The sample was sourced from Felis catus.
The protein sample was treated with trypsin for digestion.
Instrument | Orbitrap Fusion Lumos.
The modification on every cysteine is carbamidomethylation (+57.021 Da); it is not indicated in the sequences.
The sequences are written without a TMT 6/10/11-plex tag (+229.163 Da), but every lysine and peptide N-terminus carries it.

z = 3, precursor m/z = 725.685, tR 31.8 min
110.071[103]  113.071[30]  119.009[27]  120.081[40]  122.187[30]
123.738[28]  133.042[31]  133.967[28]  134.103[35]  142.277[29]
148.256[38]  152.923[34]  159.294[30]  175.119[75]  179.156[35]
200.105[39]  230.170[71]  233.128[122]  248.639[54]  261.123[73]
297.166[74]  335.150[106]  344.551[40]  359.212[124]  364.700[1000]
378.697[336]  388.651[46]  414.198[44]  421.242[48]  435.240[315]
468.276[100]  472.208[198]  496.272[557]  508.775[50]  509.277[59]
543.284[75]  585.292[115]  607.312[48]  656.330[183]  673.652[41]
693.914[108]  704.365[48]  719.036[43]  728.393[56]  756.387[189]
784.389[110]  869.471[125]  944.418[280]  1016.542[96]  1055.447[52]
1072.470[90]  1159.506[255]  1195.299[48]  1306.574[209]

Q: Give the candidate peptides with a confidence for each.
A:
- EHPYLFSQCQAIHCR | 0.99

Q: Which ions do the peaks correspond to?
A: 175.119 = y1 +R, 335.150 = y2 +C, 472.208 = y3 +H, 585.292 = y4 +I, 656.330 = y5 +A, 784.389 = y6 +Q, 944.418 = y7 +C, 1072.470 = y8 +Q, 1159.506 = y9 +S, 1306.574 = y10 +F, 359.212 = b1 +E, 496.272 = b2 +H, 248.639 = b2 2+, 297.166 = b3 2+ +P, 756.387 = b4 +Y, 378.697 = b4 2+, 869.471 = b5 +L, 435.240 = b5 2+, 1016.542 = b6 +F, 508.775 = b6 2+, 1055.447 = y8-NH3, 543.284 = b7-H2O 2+, 607.312 = b8-H2O 2+, 468.276 = a2, 728.393 = a4, 200.105 = int(QA), 233.128 = int(PY-CO), 261.123 = int(PY), 110.071 = imm(H), 120.081 = imm(F), 133.042 = imm(C(cam)), 230.170 = cleaved tag, 509.277 = b6 2+ iso1

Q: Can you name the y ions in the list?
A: y1, y2, y3, y4, y5, y6, y7, y8, y9 and y10.

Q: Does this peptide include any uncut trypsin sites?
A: No missed cleavages.

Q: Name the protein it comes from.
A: Leukotriene A(4) hydrolase (LTA4H, A0ABI7XWI5), residues 128 to 142.